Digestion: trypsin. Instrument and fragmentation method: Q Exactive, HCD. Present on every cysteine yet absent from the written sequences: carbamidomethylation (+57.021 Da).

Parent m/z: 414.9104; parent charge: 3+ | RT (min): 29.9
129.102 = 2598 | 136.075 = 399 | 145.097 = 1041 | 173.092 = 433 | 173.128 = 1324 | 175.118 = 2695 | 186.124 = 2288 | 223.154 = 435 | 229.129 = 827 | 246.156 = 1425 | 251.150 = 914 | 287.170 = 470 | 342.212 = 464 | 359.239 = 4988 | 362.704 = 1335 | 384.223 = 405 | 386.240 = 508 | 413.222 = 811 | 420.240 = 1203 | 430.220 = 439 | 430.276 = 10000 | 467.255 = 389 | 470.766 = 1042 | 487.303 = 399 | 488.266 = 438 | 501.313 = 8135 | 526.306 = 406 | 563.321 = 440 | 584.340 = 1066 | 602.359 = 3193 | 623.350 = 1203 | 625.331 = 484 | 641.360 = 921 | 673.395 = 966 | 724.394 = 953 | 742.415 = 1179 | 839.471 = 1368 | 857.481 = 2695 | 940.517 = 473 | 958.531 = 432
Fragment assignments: 175.118 y1 +R, 246.156 y2 +A, 359.239 y3 +L, 430.276 y4 +A, 501.313 y5 +A, 602.359 y6 +T, 673.395 y7 +A, 857.481 y9 +PS, 958.531 y10 +T, 386.240 b4, 641.360 b7 +PSA, 229.129 y2-17, 342.212 y3-17, 839.471 y9-18, 420.240 y9-18^2, 940.517 y10-18, 470.766 y10-18^2, 563.321 y12-18^2, 623.350 b7-18, 724.394 b8-18, 362.704 b8-18^2, 129.102 a2, 145.097 int. AT-28, 173.092 int. AT, 186.124 int. GK, 287.170 int. GKT, 384.223 int. GKTP
Sequences that fit:
#1 VGKTPSATAALAR, secure
Modifications: none
Formula: C53H95N17O17
Theoretical neutral mass: 1241.7092 Da
Precursor mass error: +0.1 ppm
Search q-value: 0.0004
Order not fixed by the main ion series: V1-K3, P5-S6